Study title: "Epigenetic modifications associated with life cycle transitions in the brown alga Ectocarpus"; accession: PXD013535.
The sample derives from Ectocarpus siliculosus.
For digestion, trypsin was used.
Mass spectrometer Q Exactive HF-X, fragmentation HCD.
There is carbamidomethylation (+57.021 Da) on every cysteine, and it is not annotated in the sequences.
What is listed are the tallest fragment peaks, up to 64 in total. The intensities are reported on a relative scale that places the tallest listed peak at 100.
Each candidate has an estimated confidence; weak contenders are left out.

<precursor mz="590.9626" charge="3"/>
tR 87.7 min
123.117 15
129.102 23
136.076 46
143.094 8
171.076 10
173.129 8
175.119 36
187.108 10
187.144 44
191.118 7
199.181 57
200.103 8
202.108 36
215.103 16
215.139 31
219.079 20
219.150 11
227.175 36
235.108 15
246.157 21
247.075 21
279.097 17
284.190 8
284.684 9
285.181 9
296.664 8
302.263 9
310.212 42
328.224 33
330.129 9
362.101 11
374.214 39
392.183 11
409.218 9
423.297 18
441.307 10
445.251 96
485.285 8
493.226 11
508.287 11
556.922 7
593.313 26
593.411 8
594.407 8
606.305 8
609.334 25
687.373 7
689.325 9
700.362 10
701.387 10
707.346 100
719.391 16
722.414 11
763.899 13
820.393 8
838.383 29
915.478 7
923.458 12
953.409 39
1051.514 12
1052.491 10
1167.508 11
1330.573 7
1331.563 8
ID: ILTIYDVDMDFAQAR (secure, 99%)
Mods: none
Monoisotopic mass: 1769.8658 Da
Explained intensity: 70%
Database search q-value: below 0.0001
Protein: NADH dehydrogenase (Ubiquinone) (NDA, D7FPR2)
Protein positions: 38-52
Precursor neutral mass: 1769.866 Da
Interpreted peaks:
136.076	Imm-Y
175.119	y1
187.108	DV-CO internal
187.144	LT-CO internal
199.181	a2
200.103	AQ internal
215.103	DV internal
215.139	LT internal
219.079	DM-CO internal
227.175	b2
246.157	y2
247.075	DM internal
279.097	YD internal
296.664	y5^2+
310.212	b3-H2O
328.224	b3
330.129	DVD internal
362.101	DMD internal
374.214	y3
392.183	IYD internal
423.297	b4-H2O
441.307	b4
445.251	y4
493.226	TIYD internal
701.387	b6-H2O
707.346	y6
719.391	b6
838.383	y7
915.478	b8-H2O
953.409	y8
1052.491	y9
1167.508	y10
1330.573	y11